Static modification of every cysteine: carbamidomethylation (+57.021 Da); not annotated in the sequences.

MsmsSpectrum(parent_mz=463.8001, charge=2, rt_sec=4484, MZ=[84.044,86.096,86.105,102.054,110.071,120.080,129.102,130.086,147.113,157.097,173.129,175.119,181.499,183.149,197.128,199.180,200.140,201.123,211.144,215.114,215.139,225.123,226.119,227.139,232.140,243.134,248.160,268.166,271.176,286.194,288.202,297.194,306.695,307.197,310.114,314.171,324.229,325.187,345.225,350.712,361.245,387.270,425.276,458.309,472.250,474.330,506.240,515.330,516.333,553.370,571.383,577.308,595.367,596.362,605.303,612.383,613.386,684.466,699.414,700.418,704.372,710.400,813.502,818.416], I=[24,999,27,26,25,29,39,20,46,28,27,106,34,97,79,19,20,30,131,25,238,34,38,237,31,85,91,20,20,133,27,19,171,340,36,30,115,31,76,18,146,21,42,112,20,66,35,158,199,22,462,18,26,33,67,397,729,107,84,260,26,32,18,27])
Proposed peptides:
1. ELLPILTK 0.99
Chemical formula: C44H79N9O12 | Calculated monoisotopic mass: 925.5848 Da | Error: +0.9 ppm | Protein: GCN1, putative (TGME49_231480, S8GK91) | Protein's organism: Toxoplasma gondii | Neutral mass: 925.586 Da | Residues whose order the peaks leave open: E1-L2
Identified fragments: 84.04 is E-18 immonium, 86.10 is L/I immonium, 102.05 is a1, 129.10 is y1-18, 130.09 is y1-17, 147.11 is y1, 215.14 is a2, 225.12 is b2-18, 243.13 is b2, 248.16 is y2, 286.19 is y5(2+), 324.23 is int. LLP, 361.25 is y3, 425.28 is int. PILT, 474.33 is y4, 553.37 is y5-18, 571.38 is y5, 684.47 is y6

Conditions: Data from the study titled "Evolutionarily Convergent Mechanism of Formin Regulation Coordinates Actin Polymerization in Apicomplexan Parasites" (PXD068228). The sample was sourced from Toxoplasma gondii ME49. Recorded for this sample: strain: ME49; extract: in-gel tryptic digest. Digestion of the proteins employed trypsin. Run on Orbitrap Eclipse.